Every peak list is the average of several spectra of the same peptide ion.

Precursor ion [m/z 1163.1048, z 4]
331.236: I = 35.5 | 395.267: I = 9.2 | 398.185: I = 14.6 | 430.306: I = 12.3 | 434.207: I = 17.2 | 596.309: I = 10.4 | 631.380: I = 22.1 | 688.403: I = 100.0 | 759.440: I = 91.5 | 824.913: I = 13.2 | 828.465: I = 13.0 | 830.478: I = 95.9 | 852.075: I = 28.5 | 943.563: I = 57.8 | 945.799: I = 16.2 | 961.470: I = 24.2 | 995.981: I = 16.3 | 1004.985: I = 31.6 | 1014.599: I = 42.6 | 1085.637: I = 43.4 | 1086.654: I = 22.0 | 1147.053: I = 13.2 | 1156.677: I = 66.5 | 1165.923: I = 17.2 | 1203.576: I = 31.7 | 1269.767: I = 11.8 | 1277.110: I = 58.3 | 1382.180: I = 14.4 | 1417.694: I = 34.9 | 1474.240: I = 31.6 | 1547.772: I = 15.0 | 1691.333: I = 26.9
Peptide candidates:
* DDFANETHRPLGPVVC(+57.02)ISPWNFPLAIFTGQIAAALAAGNSVLAK (prob. 90%)
Modifications: carbamidomethylation on C16
Chemical formula: C212H326N56O60S
Monoisotopic mass: 4648.3901 Da
Backbone bonds with an ion: 20 of 43
Protein match: Bifunctional protein PutA (putA, P09546)
Stretches of unproven order: D1-V15, C16-I17, P19-N21, P23-L24, T28-Q30, N39-S40, L42-K44
Ion assignments: [(331.236, "y(3)"), (430.306, "y(4)"), (631.380, "y(6)"), (688.403, "y(7)"), (759.440, "y(8)"), (830.478, "y(9)"), (943.563, "y(10)"), (1014.599, "y(11)"), (1085.637, "y(12)"), (1156.677, "y(13)"), (1269.767, "y(14)"), (824.913, "b(15)^2"), (961.470, "b(17)^2"), (1004.985, "b(18)^2"), (1203.576, "b(21)^2"), (1277.110, "b(22)^2"), (1382.180, "b(24)^2"), (1417.694, "b(25)^2"), (1474.240, "b(26)^2"), (1547.772, "b(27)^2"), (995.981, "b(18)-H2O^2"), (395.267, "int PLAI"), (398.185, "int PWN"), (434.207, "int FTGQ"), (1086.654, "y(12) 13C")]

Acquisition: The sample was taken from Escherichia coli. Fragmentation mode: HCD.